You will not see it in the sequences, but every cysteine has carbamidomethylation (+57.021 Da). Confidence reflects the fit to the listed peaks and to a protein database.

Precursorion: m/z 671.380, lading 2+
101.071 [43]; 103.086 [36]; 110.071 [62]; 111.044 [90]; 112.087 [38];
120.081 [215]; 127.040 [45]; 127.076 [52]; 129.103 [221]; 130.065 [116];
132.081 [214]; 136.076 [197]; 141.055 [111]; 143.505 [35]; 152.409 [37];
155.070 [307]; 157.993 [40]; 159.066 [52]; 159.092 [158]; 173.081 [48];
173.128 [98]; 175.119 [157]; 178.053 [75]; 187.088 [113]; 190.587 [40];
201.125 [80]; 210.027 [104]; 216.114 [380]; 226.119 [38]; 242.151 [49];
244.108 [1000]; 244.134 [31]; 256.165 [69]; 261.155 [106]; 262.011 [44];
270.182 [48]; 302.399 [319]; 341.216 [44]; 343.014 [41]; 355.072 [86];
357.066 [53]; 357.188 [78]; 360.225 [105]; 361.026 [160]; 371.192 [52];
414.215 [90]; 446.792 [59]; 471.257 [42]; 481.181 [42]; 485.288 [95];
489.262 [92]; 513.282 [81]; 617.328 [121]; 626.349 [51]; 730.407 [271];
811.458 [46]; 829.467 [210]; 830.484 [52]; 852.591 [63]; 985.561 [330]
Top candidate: GWLGVVIQEVNK (very high, 99%)
Bond coverage: 9 of 11 | Stretches of unproven order: G1-W2, N11-K12
Matched peaks:
101.071: immonium Q
129.103: y1-H2O
159.092: immonium W
216.114: a2
242.151: int. IQ
244.108: b2
256.165: int. GVV
261.155: y2
270.182: int. LGV
341.216: int. VIQ
357.188: b3
360.225: y3
371.192: int. IQE
414.215: b4
471.257: y4-H2O
485.288: a5
489.262: y4
513.282: b5
617.328: y5
730.407: y6
811.458: y7-H2O
829.467: y7
985.561: y9

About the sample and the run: Protease for the digest: trypsin. Measurements were performed with Orbitrap Fusion as the instrument. Charge deconvolution was applied to those fragments whose charge was readable.